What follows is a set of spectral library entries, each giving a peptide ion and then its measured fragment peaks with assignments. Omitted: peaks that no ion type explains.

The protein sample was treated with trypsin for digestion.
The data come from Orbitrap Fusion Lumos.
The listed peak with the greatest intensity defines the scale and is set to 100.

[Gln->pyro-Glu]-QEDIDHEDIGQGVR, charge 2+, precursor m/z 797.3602
175.118 48 y1
241.078 30 b2
286.140 62 internal DIG
505.752 50 y9 2+
516.289 68 y5
629.368 60 y6
744.398 78 y7
873.440 100 y8
965.334 80 b8
1125.536 80 y10
Confidence: 99%

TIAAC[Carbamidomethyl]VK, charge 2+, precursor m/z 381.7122
84.081 27 K-NH3 immonium
86.097 85 L/I immonium
130.087 20 y1-NH3
133.043 19 C(cam) immonium
147.113 43 y1
187.144 100 a2
197.128 8 b2-H2O
215.140 22 b2
406.213 7 y3
460.219 4 y4-NH3
477.250 7 y4
548.287 38 y5
Confidence: 90%

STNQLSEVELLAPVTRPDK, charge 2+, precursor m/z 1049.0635
171.077 4 b2-H2O
189.087 6 b2
197.128 3 internal PV
201.123 4 internal LS
214.155 3 internal QL-CO
216.097 4 internal TN
217.081 4 internal SE
242.150 3 internal QL
243.109 28 internal NQ
285.118 5 b3-H2O
303.130 6 b3
342.203 4 internal VEL
344.156 6 internal TNQ
356.193 9 internal NQL
359.193 8 y3
413.178 11 b4-H2O
414.165 7 b4-NH3
431.188 27 b4
445.195 3 internal SEVE
498.268 4 y4-NH3
515.294 5 y4
526.262 5 b5-H2O
527.247 12 b5-NH3
544.273 14 b5
614.283 4 b6-NH3
616.340 5 y5
666.358 10 internal PVTRPD
742.342 7 b7-H2O
760.348 5 b7
794.444 4 y7-H2O
795.431 15 y7-NH3
812.462 100 y7
841.407 4 b8-H2O
866.473 6 y8-NH3
883.497 89 y8
996.583 70 y9
1109.665 43 y10
1220.699 16 y11-H2O
1238.708 92 y11
1337.774 40 y12
1448.801 11 y13-H2O
1466.815 41 y13
1535.835 7 y14-H2O
1553.847 72 y14
1666.934 41 y15
Confidence: 99%

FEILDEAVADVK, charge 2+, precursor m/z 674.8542
120.078 98 F immonium
129.102 22 y1-H2O
130.086 10 y1-NH3
143.118 6 internal AV-CO
147.113 18 y1
171.113 8 internal AV
199.180 19 internal IL-CO
201.087 7 internal EA
201.123 10 internal LD-CO
227.175 8 internal IL
229.119 13 internal LD
242.150 7 internal AVA
245.074 5 internal DE
246.181 21 y2
249.123 80 a2
259.108 8 b2-H2O
277.118 100 b2
286.139 7 internal VAD
342.203 7 internal ILD
357.174 6 internal AVAD
361.207 14 y3
390.204 21 b3
429.196 17 internal LDEA
432.244 22 y4
531.310 14 y5
602.346 14 y6
666.335 5 precursor-NH3 2+
731.389 17 y7
846.417 66 y8
959.504 50 y9
1072.585 36 y10
Confidence: 99%

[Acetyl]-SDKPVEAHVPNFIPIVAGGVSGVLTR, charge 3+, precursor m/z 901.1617
175.119 2 y1
183.149 8 internal IP-CO
184.108 1 internal PN-CO
211.144 7 internal IP
212.103 10 internal PN
244.129 3 internal DK
308.171 1 internal AHV
310.213 3 internal PIV
326.170 1 internal PVE
355.161 1 b3-H2O
359.172 13 internal PNF
372.224 1 y3-NH3
381.250 1 internal PIVA
389.249 1 y3
397.210 2 internal PVEA
437.214 2 internal VEAH
472.256 2 internal PNFI
534.268 8 internal PVEAH
545.340 1 y5
569.296 2 b5
632.373 3 y6
633.338 12 internal PVEAHV
698.338 1 b6
731.441 1 y7
769.372 4 b7
788.463 6 y8
845.483 24 y9
888.427 2 b8-H2O
906.433 18 b8
916.522 29 y10
977.503 9 b19-NH3 2+
987.488 4 b9-H2O
1005.501 38 b9
1015.591 28 y11
1128.674 7 y12
1207.719 2 y13-H2O
1208.709 3 y13-NH3
1216.600 11 b11
1225.728 100 y13
1335.676 11 a12
1338.810 2 y14
1363.670 13 b12
1448.754 2 a13
1476.752 6 b13
1485.880 1 y15
1696.979 13 y17
Confidence: 99%